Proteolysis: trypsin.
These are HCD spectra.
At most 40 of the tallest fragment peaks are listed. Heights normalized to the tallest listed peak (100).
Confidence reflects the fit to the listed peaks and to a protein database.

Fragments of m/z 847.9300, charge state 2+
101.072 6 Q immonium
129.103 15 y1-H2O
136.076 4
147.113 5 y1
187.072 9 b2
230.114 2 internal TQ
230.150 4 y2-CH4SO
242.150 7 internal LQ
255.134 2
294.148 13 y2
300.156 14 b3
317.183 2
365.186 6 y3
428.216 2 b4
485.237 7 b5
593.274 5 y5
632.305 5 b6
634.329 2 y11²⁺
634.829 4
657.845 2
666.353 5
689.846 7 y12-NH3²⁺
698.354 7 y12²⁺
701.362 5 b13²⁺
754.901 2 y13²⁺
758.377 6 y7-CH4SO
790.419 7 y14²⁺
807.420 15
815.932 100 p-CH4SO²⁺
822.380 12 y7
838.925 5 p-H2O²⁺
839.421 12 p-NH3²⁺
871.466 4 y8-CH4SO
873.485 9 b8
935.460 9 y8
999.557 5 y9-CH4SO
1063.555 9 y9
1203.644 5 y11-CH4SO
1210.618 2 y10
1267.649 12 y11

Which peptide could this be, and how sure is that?
DALQGFKITQNNAM[Oxidation]K (confidence 99%)

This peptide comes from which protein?
U1 small nuclear ribonucleoprotein A (SNRPA, P09012), residues 262 to 276.

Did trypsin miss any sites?
1 in total, after K7.

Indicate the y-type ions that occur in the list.
y1, y2, y3, y5, y7, y8, y9, y10, y11, y12, y13 and y14.

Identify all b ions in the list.
b2, b3, b4, b5, b6, b8 and b13.